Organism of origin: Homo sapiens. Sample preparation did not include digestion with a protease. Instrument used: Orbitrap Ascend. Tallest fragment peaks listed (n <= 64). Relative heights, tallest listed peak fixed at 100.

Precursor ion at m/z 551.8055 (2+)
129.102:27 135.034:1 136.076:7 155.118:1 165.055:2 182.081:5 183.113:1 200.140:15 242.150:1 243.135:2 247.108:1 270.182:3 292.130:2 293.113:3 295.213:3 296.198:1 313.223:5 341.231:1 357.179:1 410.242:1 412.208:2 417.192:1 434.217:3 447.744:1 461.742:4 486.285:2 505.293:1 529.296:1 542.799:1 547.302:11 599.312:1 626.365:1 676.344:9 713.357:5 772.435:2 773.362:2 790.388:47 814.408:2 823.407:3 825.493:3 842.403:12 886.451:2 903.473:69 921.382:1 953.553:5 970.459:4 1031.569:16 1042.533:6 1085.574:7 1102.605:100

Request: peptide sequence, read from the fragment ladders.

Precursor m/z 551.8055 at 2+ works out to 1101.596 Da neutral mass.

y series, C-terminal residue first, counted from water plus a proton (19.018):
y 434.217: +415.199 = a stretch of undetermined residues
y 547.302: +113.085 = L/I
y 676.344: +129.042 = E
y 790.388: +114.044 = N
y 903.473: +113.085 = L/I
y 1031.569: +128.096 = K
Taking the last y ion from MH+ leaves 71.03 = A

The b ions, taken from the N-terminus, build up from a proton (1.007):
b2 200.140: +199.133 = possibly A + K
b3 313.223: +113.083 = L/I
b 825.493: +512.270 = a stretch of undetermined residues
b 953.553: +128.060 = Q
MH+ - H2O - last b ion: 131.04 = M

The complement of y 434.217 lies 156.10 from b 825.493: R

The sequence assigned to this spectrum is AKINEIRQM, and its computed mass is 1101.596 Da. These steps cannot tell L from I.

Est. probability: 99%
Fragment matches:
mz,ion
434.217,y3
547.302,y4
676.344,y5
790.388,y6
903.473,y7
1031.569,y8
200.140,b2
313.223,b3
825.493,b7
953.553,b8
417.192,y3-NH3
529.296,y4-H2O
773.362,y6-NH3
886.451,y7-NH3
183.113,b2-NH3
295.213,b3-H2O
296.198,b3-NH3
410.242,b4-NH3
542.799,precursor-H2O 2+
1102.605,precursor
243.135,internal EI
357.179,internal INE